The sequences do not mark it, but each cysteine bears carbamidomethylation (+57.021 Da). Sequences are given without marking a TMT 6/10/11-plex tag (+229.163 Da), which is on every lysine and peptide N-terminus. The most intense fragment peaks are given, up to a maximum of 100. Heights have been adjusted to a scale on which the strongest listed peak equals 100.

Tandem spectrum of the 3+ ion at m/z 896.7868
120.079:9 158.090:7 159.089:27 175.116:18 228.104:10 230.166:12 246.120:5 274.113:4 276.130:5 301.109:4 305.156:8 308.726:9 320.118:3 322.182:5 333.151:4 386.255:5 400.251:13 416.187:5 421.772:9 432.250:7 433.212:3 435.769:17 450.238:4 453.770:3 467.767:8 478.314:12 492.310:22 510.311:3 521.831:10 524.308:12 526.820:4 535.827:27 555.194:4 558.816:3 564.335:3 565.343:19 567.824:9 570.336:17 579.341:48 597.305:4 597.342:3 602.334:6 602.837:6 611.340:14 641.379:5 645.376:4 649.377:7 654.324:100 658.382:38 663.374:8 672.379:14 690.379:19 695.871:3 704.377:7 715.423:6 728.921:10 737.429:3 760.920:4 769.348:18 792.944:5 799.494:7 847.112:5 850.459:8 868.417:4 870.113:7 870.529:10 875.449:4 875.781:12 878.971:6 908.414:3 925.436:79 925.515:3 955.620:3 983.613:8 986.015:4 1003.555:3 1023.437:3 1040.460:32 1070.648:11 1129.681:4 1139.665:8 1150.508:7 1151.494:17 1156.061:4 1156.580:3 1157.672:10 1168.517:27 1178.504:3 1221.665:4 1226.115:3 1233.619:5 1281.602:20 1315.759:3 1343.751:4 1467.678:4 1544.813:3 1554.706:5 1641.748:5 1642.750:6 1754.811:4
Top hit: M[+15.9949]KEALSSWLQDGVDGFQFR 99%
Modified residues: oxidation on M1 | Chemical formula: C115[13C]8H188N28[15N]2O35S | Theoretical neutral mass: 2687.3783 Da | Mass error: -14.8 ppm | Backbone bonds with an ion: 17 of 18 | Taxon: Mus musculus | Residues the ladder does not order: K2-E3
Ion assignments:
  120.079 imm F
  158.090 y1-NH3
  159.089 imm W
  175.116 y1
  230.166 cleaved tag
  246.120 internal-SW-CO
  274.113 internal-SW
  276.130 internal-FQ
  301.109 internal-QDG
  305.156 y2-NH3
  320.118 internal-DGF
  322.182 y2
  333.151 internal-GFQ
  432.250 b3 2+
  433.212 y3-NH3
  450.238 y3
  467.767 b4 2+
  524.308 b5 2+
  558.816 b6-H2O 2+
  567.824 b6 2+
  597.305 y4
  602.334 b7-H2O 2+
  602.837 b7-H2O 2+ isotope
  611.340 b7 2+
  654.324 y5
  704.377 b8 2+
  760.920 b9 2+
  769.348 y6
  799.494 b3-CH4SO
  868.417 y7
  870.529 b4-CH4SO
  875.449 prec-CH4SO 3+
  908.414 y8-NH3
  925.436 y8
  983.613 b5-CH4SO
  1023.437 y9-NH3
  1040.460 y9
  1070.648 b6-CH4SO
  1150.508 y10-H2O
  1151.494 y10-NH3
  1156.580 y18 2+
  1157.672 b7-CH4SO
  1168.517 y10
  1221.665 b7
  1281.602 y11
  1343.751 b8-CH4SO
  1467.678 y12
  1554.706 y13
  1641.748 y14
  1642.750 y14 isotope
  1754.811 y15

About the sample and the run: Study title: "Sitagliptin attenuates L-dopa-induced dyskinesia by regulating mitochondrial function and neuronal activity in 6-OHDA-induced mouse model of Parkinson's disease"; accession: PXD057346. Sampled organism(s): Mus musculus. Sample details: run type: fraction series; material: striatum; mixed conditions: vehicle + L-dopa and sitagliptin + L-dopa; fraction: fraction 03. Digestion: trypsin. Peptides were fragmented with HCD and the spectra were recorded on Orbitrap Exploris 240.